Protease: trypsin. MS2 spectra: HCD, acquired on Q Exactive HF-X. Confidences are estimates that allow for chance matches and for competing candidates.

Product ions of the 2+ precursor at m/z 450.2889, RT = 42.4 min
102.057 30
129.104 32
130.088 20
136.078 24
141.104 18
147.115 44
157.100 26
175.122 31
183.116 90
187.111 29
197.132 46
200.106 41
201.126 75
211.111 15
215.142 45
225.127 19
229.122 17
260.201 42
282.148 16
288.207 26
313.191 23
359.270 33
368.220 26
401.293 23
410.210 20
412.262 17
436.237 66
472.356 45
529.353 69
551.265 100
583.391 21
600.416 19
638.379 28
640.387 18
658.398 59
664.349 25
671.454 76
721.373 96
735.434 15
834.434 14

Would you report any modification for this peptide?
No reportable modification.

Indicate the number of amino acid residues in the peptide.
Its length is 8 residues.

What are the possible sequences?
EVAQIVLK
Conf.: 0.99
Other candidates: none

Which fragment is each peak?
671.454 = y6 | 201.126 = a2 | 472.356 = y4 | 147.115 = y1 | 260.201 = y2 | 359.270 = y3 | 129.104 = y1-H2O | 102.057 = a1 | 313.191 = int AQI | 583.391 = y5-NH3 | 130.088 = y1-NH3 | 410.210 = b4-H2O | 600.416 = y5 | 412.262 = int VAQI | 229.122 = b2 | 282.148 = b3-H2O | 211.111 = b2-H2O

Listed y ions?
y1, y2, y3, y4, y5 and y6.

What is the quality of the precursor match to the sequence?
That is an error of +16.1 ppm, since the calculated m/z is 450.2817.

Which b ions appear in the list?
b2.